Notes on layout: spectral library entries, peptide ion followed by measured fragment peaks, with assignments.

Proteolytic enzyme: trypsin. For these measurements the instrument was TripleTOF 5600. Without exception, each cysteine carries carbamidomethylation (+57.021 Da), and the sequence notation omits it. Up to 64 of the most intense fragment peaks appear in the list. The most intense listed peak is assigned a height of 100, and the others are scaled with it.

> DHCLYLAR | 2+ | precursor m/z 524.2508
110.072 40 immonium H
129.103 9
136.081 36
159.092 33
175.121 23 y1+
192.098 8
207.094 10
225.099 19 a2+
229.127 13 y2-NH3+
235.083 20 b2-H2O+
236.064 20
246.128 29
247.136 11
249.156 13
253.094 75 b2+
274.134 29
277.155 14 internal LY
291.167 8
298.104 7
304.109 9
342.212 7 y3-NH3+
359.236 12 y3+
392.211 10
395.111 8 b3-H2O+
413.126 19 b3+
437.183 18 internal CLY
467.248 3
486.240 8
504.239 5
506.744 9
508.212 7
519.999 5
522.300 26 y4+
635.385 38 y5+
637.251 3
661.277 4 a5+
685.288 6
689.270 6 b5+
693.301 4
778.381 7 y6-NH3+
781.287 8
795.419 100 y6+
802.351 4 b6+
805.399 2
812.272 4
813.274 8
854.295 2
865.287 1
868.298 2
873.407 2 b7+
932.488 12 y7+
1019.368 1
1029.504 16
1047.509 70 p+
1113.394 1
1139.444 2
1196.402 2
1196.459 2
1243.420 1
1370.492 1
1370.551 21
1539.590 1
Est. probability: 90%